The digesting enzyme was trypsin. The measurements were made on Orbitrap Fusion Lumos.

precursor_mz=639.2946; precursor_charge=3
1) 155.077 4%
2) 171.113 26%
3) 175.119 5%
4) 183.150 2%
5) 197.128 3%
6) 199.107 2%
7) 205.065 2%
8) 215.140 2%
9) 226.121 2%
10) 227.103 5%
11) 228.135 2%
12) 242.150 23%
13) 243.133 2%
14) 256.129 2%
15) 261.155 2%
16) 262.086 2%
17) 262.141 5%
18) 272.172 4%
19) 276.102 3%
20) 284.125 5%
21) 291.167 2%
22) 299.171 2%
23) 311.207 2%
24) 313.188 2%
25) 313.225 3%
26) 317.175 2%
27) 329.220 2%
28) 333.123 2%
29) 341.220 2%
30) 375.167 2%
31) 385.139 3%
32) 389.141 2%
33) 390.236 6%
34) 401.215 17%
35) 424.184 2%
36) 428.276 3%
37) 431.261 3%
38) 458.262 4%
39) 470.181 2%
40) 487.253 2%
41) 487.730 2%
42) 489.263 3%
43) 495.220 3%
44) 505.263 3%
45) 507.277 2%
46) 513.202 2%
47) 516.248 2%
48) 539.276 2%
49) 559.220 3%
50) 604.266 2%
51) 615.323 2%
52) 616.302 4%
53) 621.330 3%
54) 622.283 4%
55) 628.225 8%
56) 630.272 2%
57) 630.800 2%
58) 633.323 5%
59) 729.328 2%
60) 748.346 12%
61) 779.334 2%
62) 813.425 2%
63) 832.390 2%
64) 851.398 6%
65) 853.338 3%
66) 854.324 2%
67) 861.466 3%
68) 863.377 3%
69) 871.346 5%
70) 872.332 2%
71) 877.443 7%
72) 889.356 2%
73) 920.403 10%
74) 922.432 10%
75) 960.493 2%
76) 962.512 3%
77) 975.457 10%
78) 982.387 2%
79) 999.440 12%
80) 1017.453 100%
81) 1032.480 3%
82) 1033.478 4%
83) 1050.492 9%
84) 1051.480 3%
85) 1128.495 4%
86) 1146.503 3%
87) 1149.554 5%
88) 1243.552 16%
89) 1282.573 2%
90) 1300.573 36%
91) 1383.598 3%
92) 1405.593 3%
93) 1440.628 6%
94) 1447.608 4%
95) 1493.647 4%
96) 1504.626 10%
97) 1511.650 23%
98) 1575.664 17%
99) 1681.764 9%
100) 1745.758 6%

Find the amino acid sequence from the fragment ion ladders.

With m/z 639.2946 and charge 3+, the precursor has a neutral mass of 1914.862 Da.

y ladder, starting at 19.018 for water plus a proton, read from the C-terminus:
y2 262.141: +243.123 = possibly D + K, or R + S
y3 390.236: +128.095 = K
y4 505.263: +115.027 = D
y5 633.323: +128.060 = Q
y6 748.346: +115.023 = D
y7 863.377: +115.031 = D
y8 920.403: +57.026 = G
y9 1017.453: +97.050 = P
y10 1146.503: +129.050 = E
y11 1243.552: +97.049 = P
y12 1300.573: +57.021 = G
y13 1447.608: +147.035 = M(+15.99)
y14 1504.626: +57.018 = G
y15 1575.664: +71.038 = A
y17 1745.758: +170.094 = possibly A + V, or G + L/I
Difference between MH+ and the last y ion: 170.11 = possibly A + V, or G + L/I

The b ions, taken from the N-terminus, build up from a proton (1.007):
b2 171.113: +170.106 = possibly A + V, or G + L/I
b3 242.150: +71.037 = A
b4 341.220: +99.070 = V

These steps get as far as (170.106 Da)AVAGM[Oxidation]GPEPGDDQDK(243.123 Da), leaving the gaps open.

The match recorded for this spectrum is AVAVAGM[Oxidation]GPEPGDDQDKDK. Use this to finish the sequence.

The gap of 170.106 is AV, calculated 170.106.
The gap of 243.123 is DK, calculated 243.122.
The whole peptide comes to 1914.863 Da, against 1914.862 measured.

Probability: 0.99
Assigned peaks: 1017.45 (y9) | 1300.57 (y12) | 171.11 (b2) | 242.15 (b3) | 1575.66 (y15) | 1243.55 (y11) | 999.44 (y9-18) | 748.35 (y6) | 1504.63 (y14) | 920.40 (y8) | 1681.76 (y17-64) | 628.23 (int(PGDDQD)) | 1745.76 (y17) | 1440.63 (y14-64) | 390.24 (y3) | 633.32 (y5) | 262.14 (y2) | 227.10 (int(PE)) | 284.13 (int(GPE)) | 622.28 (y11(2+)) | 1128.50 (y10-18) | 1447.61 (y13) | 863.38 (y7) | 276.10 (int(AGM[Oxidation])) | 1146.50 (y10) | 505.26 (y4) | 385.14 (int(PGDD)) | 313.23 (a4) | 205.07 (int(GM[Oxidation])) | 228.14 (int(VAG)) | 341.22 (b4) | 333.12 (int(AGM[Oxidation]G)) | 199.11 (int(PE-28)) | 779.33 (y15-18(2+)) | 487.25 (y4-18) | 1282.57 (y12-18) | 262.09 (int(GM[Oxidation]G)) | 299.17 (int(AVAG))